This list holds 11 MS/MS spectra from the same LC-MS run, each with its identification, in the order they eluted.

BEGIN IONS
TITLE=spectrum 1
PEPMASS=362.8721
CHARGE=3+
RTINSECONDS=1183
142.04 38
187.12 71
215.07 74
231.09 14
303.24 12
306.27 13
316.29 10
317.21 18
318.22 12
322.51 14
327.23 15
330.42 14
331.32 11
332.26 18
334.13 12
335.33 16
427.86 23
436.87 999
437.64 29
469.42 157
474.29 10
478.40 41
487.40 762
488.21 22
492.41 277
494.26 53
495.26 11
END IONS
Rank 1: ITSRPGQTAR
Estimated probability: 0.90
Chemical formula: C44H79N17O15
Calculated monoisotopic mass: 1085.5942 Da
Intensity explained: 72%
Residues whose order the peaks leave open: S3-R10
Fragment assignments: 187.12 = a2; 215.07 = b2; 427.86 = y8-H2O²⁺; 436.87 = y8²⁺; 478.40 = y9-H2O²⁺; 487.40 = y9²⁺

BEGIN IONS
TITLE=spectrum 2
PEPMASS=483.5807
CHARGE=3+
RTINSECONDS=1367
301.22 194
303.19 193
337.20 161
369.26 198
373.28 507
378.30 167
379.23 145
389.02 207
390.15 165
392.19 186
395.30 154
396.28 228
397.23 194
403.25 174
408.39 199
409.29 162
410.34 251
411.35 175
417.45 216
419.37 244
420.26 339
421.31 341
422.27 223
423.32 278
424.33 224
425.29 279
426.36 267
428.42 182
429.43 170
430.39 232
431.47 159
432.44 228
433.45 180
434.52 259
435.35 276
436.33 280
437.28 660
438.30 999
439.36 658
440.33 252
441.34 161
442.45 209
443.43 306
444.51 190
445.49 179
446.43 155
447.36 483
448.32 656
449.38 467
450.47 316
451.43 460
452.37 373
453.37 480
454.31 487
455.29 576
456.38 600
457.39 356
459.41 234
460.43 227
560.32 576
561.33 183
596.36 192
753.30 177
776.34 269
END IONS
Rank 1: RMETSGGGLGAEKR
Estimated probability: 0.90
Chemical formula: C57H101N21O21S
Calculated monoisotopic mass: 1447.7202 Da
Intensity explained: 8%
Residues whose order the peaks leave open: R1-G8, G10-A11, K13-R14
Fragment assignments: 303.19 = y2; 432.44 = y3; 560.32 = y5; 561.33 = y5+i; 776.34 = b8

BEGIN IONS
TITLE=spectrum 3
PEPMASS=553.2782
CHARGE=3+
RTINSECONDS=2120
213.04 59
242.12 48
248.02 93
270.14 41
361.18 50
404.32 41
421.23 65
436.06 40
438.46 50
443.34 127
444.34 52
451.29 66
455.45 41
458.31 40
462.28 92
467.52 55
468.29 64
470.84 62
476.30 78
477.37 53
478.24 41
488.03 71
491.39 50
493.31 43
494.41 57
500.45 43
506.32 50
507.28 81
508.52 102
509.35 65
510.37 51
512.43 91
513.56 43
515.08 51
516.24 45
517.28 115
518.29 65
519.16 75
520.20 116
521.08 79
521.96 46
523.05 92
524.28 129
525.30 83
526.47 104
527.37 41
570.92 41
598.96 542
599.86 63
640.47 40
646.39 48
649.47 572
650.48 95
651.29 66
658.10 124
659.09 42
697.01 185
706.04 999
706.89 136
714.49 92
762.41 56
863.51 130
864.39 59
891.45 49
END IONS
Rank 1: SC[+57.0215]LTPVDVKPNDANK
Estimated probability: 0.90
Chemical formula: C69H116N20O25S
Calculated monoisotopic mass: 1656.8141 Da
Intensity explained: 45%
Residues whose order the peaks leave open: P5-D7, V8-K15
Fragment assignments: 248.02 = b2; 443.34 = y8²⁺; 462.28 = b4; 524.28 = y14³⁺; 598.96 = y11²⁺; 649.47 = y12²⁺; 658.10 = y6 or b6; 697.01 = y13-H2O²⁺; 706.04 = y13²⁺

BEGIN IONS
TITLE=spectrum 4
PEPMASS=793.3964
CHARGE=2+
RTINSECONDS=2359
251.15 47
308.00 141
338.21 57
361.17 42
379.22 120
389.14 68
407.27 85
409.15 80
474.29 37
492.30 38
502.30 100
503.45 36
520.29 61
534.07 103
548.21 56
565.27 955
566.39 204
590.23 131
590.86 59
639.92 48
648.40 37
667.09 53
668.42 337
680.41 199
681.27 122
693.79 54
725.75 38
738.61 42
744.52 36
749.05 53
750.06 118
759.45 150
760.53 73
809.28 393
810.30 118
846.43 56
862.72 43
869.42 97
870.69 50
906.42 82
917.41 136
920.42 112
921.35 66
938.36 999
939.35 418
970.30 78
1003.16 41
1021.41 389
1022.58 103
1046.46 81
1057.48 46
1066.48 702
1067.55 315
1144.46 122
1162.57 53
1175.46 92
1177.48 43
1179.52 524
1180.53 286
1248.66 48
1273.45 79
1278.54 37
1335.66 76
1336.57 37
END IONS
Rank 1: SYGVLKEEDGVAYR
Estimated probability: 0.99
Chemical formula: C70H108N18O24
Calculated monoisotopic mass: 1584.7784 Da
Intensity explained: 84%
Residues whose order the peaks leave open: G10-V11, Y13-R14
Fragment assignments: 251.15 = b2; 308.00 = b3; 338.21 = y2; 379.22 = a4; 389.14 = b4-H2O; 407.27 = b4; 409.15 = y3; 492.30 = a5; 502.30 = b5-H2O; 503.45 = b5-H2O+i; 520.29 = b5; 534.07 = y9²⁺; 548.21 = y5-NH3; 565.27 = y5; 566.39 = y5+i; 590.23 = y10²⁺; 639.92 = y11²⁺; 648.40 = b6; 668.42 = y12²⁺; 680.41 = y6; 750.06 = y13²⁺; 759.45 = b7-H2O; 760.53 = b7-H2O+i; 809.28 = y7; 810.30 = y7+i; 906.42 = b8; 920.42 = y8-H2O; 938.36 = y8; 939.35 = y8+i; 1021.41 = b9; 1022.58 = b9+i; 1066.48 = y9; 1067.55 = y9+i; 1162.57 = y10-NH3; 1177.48 = b11; 1179.52 = y10; 1180.53 = y10+i; 1248.66 = b12; 1278.54 = y11; 1335.66 = y12; 1336.57 = y12+i

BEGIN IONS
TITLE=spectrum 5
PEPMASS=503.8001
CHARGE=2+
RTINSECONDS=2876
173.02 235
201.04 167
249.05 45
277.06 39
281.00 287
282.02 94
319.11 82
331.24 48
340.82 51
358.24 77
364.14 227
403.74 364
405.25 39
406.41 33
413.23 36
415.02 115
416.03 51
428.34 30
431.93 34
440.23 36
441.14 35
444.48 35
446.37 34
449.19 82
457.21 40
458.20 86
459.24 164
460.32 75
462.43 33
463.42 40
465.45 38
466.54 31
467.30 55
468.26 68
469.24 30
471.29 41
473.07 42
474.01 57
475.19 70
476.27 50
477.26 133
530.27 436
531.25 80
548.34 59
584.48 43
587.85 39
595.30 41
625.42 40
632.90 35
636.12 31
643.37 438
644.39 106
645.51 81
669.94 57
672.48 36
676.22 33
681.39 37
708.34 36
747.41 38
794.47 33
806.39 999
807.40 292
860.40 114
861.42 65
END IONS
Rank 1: SLYIAQALK
Estimated probability: 0.99
Chemical formula: C47H79N11O13
Calculated monoisotopic mass: 1005.5859 Da
Intensity explained: 63%
Residues whose order the peaks leave open: S1-L2
Fragment assignments: 173.02 = a2; 201.04 = b2; 331.24 = y3; 364.14 = b3; 403.74 = y7²⁺; 449.19 = a4; 459.24 = y4; 477.26 = b4; 530.27 = y5; 531.25 = y5+i; 548.34 = b5; 643.37 = y6; 644.39 = y6+i; 676.22 = b6; 747.41 = b7; 806.39 = y7; 807.40 = y7+i; 860.40 = b8; 861.42 = b8+i

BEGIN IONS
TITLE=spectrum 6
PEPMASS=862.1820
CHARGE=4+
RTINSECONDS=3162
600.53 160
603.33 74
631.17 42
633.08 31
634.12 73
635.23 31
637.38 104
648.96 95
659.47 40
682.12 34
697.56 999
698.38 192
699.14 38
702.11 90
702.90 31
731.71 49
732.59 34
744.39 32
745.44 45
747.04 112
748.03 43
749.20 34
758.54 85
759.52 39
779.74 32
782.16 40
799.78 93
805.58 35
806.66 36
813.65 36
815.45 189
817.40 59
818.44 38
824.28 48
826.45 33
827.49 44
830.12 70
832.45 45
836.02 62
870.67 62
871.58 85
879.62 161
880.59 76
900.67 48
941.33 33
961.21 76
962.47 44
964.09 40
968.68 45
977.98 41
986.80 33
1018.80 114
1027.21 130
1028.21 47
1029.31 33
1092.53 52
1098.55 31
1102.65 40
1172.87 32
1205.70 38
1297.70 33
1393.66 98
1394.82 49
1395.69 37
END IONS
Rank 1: SINIHHDPEDDELNQPVVPPPPMTLDELRK
Estimated probability: 0.90
Chemical formula: C150H237N41O50S
Calculated monoisotopic mass: 3444.6984 Da
Intensity explained: 49%
Residues whose order the peaks leave open: S1-D7, P8-D11, E12-L13, P16-V17, P22-K30
Fragment assignments: 600.53 = y10²⁺ or y16-H2O³⁺; 637.38 = b11²⁺; 648.96 = y11²⁺; 697.56 = y12²⁺; 702.11 = b6 or b12²⁺; 747.04 = y13²⁺; 758.54 = b13²⁺; 815.45 = b14²⁺; 817.40 = b7; 818.44 = b7+i; 879.62 = b15²⁺; 1027.21 = b18²⁺; 1102.65 = y9; 1393.66 = y12 or b25²⁺

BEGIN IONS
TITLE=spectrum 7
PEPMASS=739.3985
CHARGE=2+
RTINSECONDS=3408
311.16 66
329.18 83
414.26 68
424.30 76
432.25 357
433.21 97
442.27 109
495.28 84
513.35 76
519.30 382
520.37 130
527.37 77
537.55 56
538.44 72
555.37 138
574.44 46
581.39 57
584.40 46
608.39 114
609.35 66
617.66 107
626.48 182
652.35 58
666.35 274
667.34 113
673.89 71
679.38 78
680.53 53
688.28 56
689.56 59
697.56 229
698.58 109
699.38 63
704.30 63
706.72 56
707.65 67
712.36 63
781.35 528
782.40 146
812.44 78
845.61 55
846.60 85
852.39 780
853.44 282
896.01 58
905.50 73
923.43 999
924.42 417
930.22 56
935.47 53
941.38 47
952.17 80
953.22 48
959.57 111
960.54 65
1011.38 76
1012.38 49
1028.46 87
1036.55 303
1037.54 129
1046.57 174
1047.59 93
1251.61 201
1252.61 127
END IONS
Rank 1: LLSQLAADFSPTSK
Estimated probability: 0.99
Chemical formula: C66H108N16O22
Calculated monoisotopic mass: 1476.7824 Da
Intensity explained: 78%
Residues whose order the peaks leave open: S3-Q4, P11-K14
Fragment assignments: 424.30 = b4-H2O; 432.25 = y4; 433.21 = y4+i; 442.27 = b4; 519.30 = y5; 520.37 = y5+i; 527.37 = a5; 538.44 = b5-NH3; 555.37 = b5; 608.39 = b6-H2O; 626.48 = b6 or y12²⁺; 666.35 = y6; 667.34 = y6+i; 679.38 = b7-H2O; 697.56 = b7; 698.58 = b7+i; 781.35 = y7; 782.40 = y7+i; 812.44 = b8; 852.39 = y8; 853.44 = y8+i; 905.50 = y9-H2O; 923.43 = y9; 924.42 = y9+i; 959.57 = b9; 960.54 = b9+i; 1028.46 = b10-H2O; 1036.55 = y10; 1037.54 = y10+i; 1046.57 = b10; 1047.59 = b10+i; 1251.61 = y12; 1252.61 = y12+i

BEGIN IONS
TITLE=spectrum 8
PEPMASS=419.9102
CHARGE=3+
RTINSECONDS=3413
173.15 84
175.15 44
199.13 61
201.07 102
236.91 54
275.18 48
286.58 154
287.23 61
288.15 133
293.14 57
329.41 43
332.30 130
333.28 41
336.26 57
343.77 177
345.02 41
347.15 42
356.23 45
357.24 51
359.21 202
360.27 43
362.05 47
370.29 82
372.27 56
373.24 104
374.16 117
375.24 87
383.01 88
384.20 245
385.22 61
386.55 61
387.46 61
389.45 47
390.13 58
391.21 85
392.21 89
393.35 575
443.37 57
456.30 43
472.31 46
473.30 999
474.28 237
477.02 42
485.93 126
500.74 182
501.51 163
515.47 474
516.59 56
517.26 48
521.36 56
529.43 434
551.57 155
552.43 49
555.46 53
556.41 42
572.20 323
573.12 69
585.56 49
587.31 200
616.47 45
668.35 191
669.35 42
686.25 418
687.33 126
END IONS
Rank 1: TVTAVDVVNALR
Estimated probability: 0.99
Chemical formula: C54H96N16O18
Calculated monoisotopic mass: 1256.7089 Da
Intensity explained: 61%
Residues whose order the peaks leave open: T1-V2, T3-A4
Fragment assignments: 173.15 = a2; 175.15 = y1; 201.07 = b2; 288.15 = y2; 336.26 = y6²⁺; 343.77 = b7²⁺; 359.21 = y3; 360.27 = y3+i; 373.24 = b4; 384.20 = b8-H2O²⁺; 393.35 = b8²⁺; 443.37 = y8²⁺; 472.31 = b5; 473.30 = y4; 474.28 = y4+i; 485.93 = b10²⁺; 529.43 = y10²⁺; 572.20 = y5; 573.12 = y5+i; 587.31 = b6; 668.35 = b7-H2O; 669.35 = b7-H2O+i; 686.25 = b7; 687.33 = b7+i

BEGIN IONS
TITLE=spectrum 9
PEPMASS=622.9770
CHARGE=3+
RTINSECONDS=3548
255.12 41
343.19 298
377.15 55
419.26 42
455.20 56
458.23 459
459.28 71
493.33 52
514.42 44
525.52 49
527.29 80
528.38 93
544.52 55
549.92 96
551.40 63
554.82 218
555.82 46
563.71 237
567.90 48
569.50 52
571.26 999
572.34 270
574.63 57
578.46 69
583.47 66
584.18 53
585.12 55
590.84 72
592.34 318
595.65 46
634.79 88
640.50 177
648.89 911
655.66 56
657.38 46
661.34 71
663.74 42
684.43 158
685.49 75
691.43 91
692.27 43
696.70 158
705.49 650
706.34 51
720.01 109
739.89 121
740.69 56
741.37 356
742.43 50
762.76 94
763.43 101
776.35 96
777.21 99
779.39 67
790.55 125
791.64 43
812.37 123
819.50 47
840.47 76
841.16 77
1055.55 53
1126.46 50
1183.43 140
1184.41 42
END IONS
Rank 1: DRYVNMFEAGIIDPAR
Estimated probability: 0.90
Chemical formula: C82H127N23O25S
Calculated monoisotopic mass: 1865.9094 Da
Intensity explained: 68%
Residues whose order the peaks leave open: D1-M6, F7-E8, P14-R16
Fragment assignments: 255.12 = b2-NH3; 343.19 = y3; 458.23 = y4; 459.28 = y4+i; 528.38 = b8²⁺; 554.82 = b9-H2O²⁺; 563.71 = b9²⁺; 571.26 = y5; 572.34 = y5+i; 592.34 = b10²⁺; 648.89 = b11²⁺; 684.43 = y6; 685.49 = y6+i; 696.70 = b12-H2O²⁺ or b12-NH3²⁺; 705.49 = b12²⁺; 741.37 = y7; 742.43 = y7+i; 762.76 = b13²⁺; 779.39 = b6; 812.37 = y8; 1055.55 = b8; 1126.46 = b9; 1183.43 = b10; 1184.41 = b10+i

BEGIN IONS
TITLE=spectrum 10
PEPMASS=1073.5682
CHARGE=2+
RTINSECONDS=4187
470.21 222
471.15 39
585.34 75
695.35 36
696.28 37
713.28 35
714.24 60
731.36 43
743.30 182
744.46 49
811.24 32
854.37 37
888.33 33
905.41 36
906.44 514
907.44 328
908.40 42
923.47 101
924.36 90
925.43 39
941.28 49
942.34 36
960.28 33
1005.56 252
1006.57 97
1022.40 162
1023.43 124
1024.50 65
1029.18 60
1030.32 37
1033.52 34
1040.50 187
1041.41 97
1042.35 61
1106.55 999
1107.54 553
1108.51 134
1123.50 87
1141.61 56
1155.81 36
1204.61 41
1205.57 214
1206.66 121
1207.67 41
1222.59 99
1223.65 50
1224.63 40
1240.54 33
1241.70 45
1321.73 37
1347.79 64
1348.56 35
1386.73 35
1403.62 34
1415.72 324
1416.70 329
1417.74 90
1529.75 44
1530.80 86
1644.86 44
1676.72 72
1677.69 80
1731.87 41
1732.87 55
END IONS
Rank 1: SVDLSDNPLVTVYSADPIIK
Estimated probability: 0.99
Chemical formula: C96H156N22O33
Calculated monoisotopic mass: 2145.1205 Da
Intensity explained: 80%
Residues whose order the peaks leave open: S1-L4, P8-L9, S14-A15, P17-K20
Fragment assignments: 470.21 = y4; 471.15 = y4+i; 585.34 = y5; 713.28 = b7-H2O; 714.24 = b7-NH3; 731.36 = b7; 743.30 = y7; 744.46 = y7+i; 811.24 = b8-NH3; 906.44 = y8; 907.44 = y8+i; 923.47 = b9-H2O or y17²⁺; 941.28 = b9; 942.34 = b9+i; 1005.56 = y9; 1006.57 = y9+i; 1022.40 = b10-H2O; 1040.50 = b10; 1041.41 = b10+i; 1106.55 = y10; 1107.54 = y10+i; 1123.50 = b11-H2O; 1141.61 = b11; 1205.57 = y11; 1206.66 = y11+i; 1222.59 = b12-H2O; 1240.54 = b12; 1386.73 = b13-NH3; 1403.62 = b13; 1415.72 = y13; 1416.70 = y13+i; 1529.75 = y14; 1644.86 = y15; 1676.72 = b16; 1677.69 = b16+i; 1731.87 = y16; 1732.87 = y16+i

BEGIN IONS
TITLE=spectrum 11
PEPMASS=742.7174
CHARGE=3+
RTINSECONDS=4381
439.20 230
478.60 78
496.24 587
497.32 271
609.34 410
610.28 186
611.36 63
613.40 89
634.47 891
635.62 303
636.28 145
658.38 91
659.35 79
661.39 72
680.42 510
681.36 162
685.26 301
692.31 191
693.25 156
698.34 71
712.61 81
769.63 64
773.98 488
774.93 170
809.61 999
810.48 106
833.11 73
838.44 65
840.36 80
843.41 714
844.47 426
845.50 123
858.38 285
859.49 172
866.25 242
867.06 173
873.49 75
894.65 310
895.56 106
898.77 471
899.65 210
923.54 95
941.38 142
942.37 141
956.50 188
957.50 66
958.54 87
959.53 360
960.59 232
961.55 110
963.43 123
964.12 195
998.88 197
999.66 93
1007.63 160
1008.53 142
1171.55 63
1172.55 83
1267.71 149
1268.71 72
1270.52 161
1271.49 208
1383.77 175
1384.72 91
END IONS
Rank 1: VILDGC[+57.0215]SLTPDVLYALGYEK
Estimated probability: 0.99
Chemical formula: C101H160N22O32S
Calculated monoisotopic mass: 2225.1290 Da
Intensity explained: 68%
Residues whose order the peaks leave open: V1-I2, L3-C6, S7-L8, P10-D11, Y18-K20
Fragment assignments: 439.20 = y3; 496.24 = y4; 609.34 = y5; 610.28 = y5+i; 634.47 = y11²⁺; 636.28 = b12²⁺; 658.38 = b6; 680.42 = y6; 681.36 = y6+i; 685.26 = y12²⁺; 692.31 = b13²⁺; 773.98 = b14²⁺; 809.61 = b15²⁺; 840.36 = b8-H2O; 843.41 = y7; 844.47 = y7+i; 858.38 = b8; 859.49 = b8+i; 866.25 = b16²⁺; 894.65 = b17²⁺; 941.38 = b9-H2O; 956.50 = y8; 957.50 = y8+i; 959.53 = b9; 960.59 = b9+i; 1007.63 = y18²⁺; 1171.55 = b11; 1267.71 = y11; 1268.71 = y11+i; 1270.52 = b12; 1383.77 = b13; 1384.72 = b13+i

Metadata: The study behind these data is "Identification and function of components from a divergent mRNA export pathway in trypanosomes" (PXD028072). Origin (species): Trypanosoma cruzi Dm28c. Experimental condition: strain: Dm28c; genotype: wild type. The proteins were cleaved with trypsin. For these measurements the instrument was LTQ Orbitrap XL ETD. The fragment scans are low resolution (about ±0.5 m/z).